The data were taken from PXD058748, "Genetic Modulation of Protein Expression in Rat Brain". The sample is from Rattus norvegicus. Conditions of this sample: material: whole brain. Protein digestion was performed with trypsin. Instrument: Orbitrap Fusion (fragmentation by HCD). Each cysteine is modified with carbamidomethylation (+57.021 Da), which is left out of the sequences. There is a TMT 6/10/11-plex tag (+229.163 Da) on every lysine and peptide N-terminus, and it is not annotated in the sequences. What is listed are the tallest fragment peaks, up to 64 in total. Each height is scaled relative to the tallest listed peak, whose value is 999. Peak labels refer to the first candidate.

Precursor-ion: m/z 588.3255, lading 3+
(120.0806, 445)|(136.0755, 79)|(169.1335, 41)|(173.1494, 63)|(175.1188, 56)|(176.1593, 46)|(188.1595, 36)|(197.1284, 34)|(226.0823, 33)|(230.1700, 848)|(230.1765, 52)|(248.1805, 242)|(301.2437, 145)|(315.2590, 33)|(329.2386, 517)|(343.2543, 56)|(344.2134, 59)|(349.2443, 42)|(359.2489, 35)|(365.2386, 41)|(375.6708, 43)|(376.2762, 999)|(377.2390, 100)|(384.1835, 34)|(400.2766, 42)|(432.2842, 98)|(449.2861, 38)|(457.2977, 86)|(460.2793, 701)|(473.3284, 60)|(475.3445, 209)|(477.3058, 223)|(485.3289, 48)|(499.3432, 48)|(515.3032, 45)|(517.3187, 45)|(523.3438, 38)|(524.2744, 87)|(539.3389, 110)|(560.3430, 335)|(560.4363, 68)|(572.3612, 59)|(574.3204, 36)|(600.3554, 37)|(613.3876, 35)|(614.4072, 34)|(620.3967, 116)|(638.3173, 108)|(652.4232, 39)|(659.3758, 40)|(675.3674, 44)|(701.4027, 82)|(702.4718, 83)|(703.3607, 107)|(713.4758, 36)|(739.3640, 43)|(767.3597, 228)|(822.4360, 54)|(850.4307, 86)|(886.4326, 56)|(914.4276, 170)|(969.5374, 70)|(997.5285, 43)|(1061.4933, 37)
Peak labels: 376.2762 is y(1) +K, 475.3445 is y(2) +V, 702.4718 is y(4) +LN, 377.2390 is b(1) +F, 524.2744 is b(2) +M(ox), 638.3173 is b(3) +N, 767.3597 is b(4) +E, 914.4276 is b(5) +F, 1061.4933 is b(6) +F, 359.2489 is y(1)-NH3, 572.3612 is y(3)-NH3, 460.2793 is b(2)-CH4SO, 574.3204 is b(3)-CH4SO, 703.3607 is b(4)-CH4SO, 850.4307 is b(5)-CH4SO, 349.2443 is a(1), 739.3640 is a(4), 886.4326 is a(5), 120.0806 is imm(F), 230.1700 is intact tag
Possible identities:
#1 FM(ox)NEFFLNVK: firm
Mods: oxidation on M2; Theoretical neutral mass: 1761.9530 Da; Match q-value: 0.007; Observed mass: 1761.955 Da; Residues whose order the peaks leave open: L7-N8